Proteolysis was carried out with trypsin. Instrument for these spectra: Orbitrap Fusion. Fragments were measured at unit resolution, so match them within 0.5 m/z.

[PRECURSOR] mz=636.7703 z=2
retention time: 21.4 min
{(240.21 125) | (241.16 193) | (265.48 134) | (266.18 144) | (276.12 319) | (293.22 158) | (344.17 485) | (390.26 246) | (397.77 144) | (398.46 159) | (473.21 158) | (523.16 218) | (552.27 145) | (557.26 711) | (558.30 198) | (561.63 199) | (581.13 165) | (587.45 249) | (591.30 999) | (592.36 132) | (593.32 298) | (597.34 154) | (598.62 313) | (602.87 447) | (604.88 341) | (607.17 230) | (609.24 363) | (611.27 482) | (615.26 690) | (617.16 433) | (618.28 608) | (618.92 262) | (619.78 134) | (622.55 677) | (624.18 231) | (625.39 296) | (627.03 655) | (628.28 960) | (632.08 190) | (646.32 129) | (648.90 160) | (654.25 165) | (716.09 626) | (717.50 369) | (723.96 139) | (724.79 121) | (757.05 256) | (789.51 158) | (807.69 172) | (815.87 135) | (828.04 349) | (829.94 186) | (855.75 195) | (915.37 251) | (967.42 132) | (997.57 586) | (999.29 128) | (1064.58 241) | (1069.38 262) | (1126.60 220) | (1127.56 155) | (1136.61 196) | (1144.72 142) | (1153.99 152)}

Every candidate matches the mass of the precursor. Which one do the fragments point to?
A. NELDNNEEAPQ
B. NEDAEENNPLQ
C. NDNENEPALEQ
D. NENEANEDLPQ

Best fit: C
The counts of b and y ions that match are 1 for A, 1 for B, 8 for C and 3 for D.

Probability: 99%
Ions assigned:
y2	276.12
b3	344.17
b4	473.21
y5	557.26
y5 13C	558.30
b9	997.57
b10	1126.60
b10 13C	1127.56